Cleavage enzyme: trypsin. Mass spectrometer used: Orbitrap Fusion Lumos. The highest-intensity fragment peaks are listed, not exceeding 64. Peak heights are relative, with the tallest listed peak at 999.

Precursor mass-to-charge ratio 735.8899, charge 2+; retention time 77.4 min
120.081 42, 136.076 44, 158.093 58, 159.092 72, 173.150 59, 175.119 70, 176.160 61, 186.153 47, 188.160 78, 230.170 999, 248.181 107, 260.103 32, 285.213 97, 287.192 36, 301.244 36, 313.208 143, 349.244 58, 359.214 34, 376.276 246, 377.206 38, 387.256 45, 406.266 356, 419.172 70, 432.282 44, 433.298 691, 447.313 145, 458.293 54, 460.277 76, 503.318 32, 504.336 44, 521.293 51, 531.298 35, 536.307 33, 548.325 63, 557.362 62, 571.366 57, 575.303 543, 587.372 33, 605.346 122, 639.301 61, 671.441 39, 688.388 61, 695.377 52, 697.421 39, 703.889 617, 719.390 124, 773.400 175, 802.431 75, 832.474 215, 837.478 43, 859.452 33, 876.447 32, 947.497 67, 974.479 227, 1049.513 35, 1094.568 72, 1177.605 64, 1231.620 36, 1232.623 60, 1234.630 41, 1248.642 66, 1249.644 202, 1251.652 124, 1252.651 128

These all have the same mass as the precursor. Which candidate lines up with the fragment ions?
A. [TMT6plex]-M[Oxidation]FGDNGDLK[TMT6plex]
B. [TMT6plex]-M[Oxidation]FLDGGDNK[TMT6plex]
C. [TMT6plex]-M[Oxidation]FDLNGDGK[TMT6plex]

C ([TMT6plex]-M[Oxidation]FDLNGDGK[TMT6plex]). Matched b and y ions: 4 for A, 6 for B and 10 for C.

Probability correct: 99%
Annotated peaks:
  230.170 tag ion
  433.298 y2
  703.889 precursor-CH4SO++
  575.303 b3-CH4SO
  376.276 y1
  974.479 b7-CH4SO
  832.474 y6
  719.390 y5
  605.346 y4
  460.277 b2-CH4SO
  802.431 b5-CH4SO
  1094.568 y8
  947.497 y7
  548.325 y3
  639.301 b3
  688.388 b4-CH4SO
  120.081 F immonium
  377.206 b1
  531.298 y3-NH3
  859.452 b6-CH4SO